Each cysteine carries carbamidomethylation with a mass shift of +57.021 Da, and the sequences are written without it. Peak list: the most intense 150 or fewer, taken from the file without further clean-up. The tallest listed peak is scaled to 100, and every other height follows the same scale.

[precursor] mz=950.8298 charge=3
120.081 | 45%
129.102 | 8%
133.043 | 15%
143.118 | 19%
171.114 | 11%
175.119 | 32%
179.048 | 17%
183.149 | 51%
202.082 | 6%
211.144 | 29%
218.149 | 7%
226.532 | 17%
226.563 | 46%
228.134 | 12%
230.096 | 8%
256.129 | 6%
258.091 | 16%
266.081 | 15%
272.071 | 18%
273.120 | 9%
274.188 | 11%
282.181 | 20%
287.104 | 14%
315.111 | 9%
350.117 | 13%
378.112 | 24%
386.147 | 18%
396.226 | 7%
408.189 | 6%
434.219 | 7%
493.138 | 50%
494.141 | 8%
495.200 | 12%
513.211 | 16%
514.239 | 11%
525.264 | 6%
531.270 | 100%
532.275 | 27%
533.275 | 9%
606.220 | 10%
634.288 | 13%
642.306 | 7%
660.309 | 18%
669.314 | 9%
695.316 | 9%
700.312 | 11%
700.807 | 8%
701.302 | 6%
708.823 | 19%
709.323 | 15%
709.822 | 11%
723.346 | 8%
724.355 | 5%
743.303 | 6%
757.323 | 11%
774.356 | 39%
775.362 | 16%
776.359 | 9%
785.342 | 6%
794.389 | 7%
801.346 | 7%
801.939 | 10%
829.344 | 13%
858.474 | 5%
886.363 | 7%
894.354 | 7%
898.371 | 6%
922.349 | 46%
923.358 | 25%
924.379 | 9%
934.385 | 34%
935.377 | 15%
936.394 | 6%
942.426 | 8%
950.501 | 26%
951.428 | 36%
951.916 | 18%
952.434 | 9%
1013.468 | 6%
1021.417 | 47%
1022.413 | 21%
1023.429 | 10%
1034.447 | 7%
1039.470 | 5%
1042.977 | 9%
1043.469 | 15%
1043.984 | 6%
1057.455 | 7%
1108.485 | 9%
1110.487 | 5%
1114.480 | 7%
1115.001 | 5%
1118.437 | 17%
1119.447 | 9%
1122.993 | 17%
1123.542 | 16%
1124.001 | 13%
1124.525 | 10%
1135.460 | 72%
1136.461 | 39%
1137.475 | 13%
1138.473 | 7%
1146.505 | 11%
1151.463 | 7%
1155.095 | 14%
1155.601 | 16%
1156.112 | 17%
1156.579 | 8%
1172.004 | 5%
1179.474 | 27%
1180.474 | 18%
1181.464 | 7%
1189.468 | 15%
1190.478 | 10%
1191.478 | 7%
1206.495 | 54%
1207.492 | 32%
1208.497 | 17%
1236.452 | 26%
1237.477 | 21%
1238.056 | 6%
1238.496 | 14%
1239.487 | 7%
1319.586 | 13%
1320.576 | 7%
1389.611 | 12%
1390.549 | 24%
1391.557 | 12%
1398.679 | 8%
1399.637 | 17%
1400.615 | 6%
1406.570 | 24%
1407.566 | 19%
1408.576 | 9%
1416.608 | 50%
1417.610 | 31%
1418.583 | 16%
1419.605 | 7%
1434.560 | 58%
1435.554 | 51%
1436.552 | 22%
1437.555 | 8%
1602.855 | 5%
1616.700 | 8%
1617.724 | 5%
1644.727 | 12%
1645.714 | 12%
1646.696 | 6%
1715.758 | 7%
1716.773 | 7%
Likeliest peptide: GIGTNVGCYGGVLPTKENM(+15.99)TVLIEIAK, probability 60%
Neutral mass: 2849.468 Da
Annotated peaks: 143.118 a2 | 1156.112 y21(2+) 13C2 | 1155.601 y21(2+) 13C | 133.043 imm(C(cam)) | 1155.095 y21(2+) | 228.134 b3 | 171.114 b2 | 801.939 y14(2+) | 129.102 y1-H2O | 218.149 y2 | 525.264 b6-NH3 | 858.474 y15(2+)

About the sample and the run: Sample origin: Fervidobacterium pennivorans DSM 9078. Conditions of this sample: strain: DSM 9078; genome: CP003260. The peptides result from digestion with trypsin. For these measurements the instrument was Orbitrap Exploris 480.